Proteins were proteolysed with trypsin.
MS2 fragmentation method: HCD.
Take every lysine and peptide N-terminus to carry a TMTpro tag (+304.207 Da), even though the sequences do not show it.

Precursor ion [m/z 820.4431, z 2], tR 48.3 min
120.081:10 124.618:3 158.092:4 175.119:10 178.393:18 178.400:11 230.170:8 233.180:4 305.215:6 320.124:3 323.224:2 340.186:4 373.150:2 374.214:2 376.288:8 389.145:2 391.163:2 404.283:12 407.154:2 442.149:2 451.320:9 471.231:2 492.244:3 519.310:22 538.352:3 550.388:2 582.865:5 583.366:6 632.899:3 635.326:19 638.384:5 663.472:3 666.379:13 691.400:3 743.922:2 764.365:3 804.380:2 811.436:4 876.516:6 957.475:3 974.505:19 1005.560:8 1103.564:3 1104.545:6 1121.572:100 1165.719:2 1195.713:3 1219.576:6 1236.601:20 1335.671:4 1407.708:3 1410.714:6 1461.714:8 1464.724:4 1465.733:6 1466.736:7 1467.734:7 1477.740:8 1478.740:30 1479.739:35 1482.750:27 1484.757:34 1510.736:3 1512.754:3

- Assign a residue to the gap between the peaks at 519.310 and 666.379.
  The residue matching the gap of 147.069 is phenylalanine (F), residue mass 147.068.

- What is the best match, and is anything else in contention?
  - VDFPIEFNQAR, 99%

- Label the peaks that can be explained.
  y1 at 175.119, y3 at 374.214, y5 at 635.326, y6 at 764.365, y8 at 974.505, y9 at 1121.572, y10 at 1236.601, b1 at 404.283, b2 at 519.310, b3 at 666.379, b5 at 876.516, b6 at 1005.560, y1-NH3 at 158.092, y4-NH3 at 471.231, y8-NH3 at 957.475, y9-H2O at 1103.564, y9-NH3 at 1104.545, y10-NH3 at 1219.576, a1 at 376.288, a3 at 638.384, parent-H2O++ at 811.436, int PIE at 340.186, int EFN-H2O at 373.150, int EFN at 391.163, immonium F at 120.081, intact tag at 305.215

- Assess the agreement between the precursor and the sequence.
  Computed m/z 820.4418, giving +1.6 ppm error.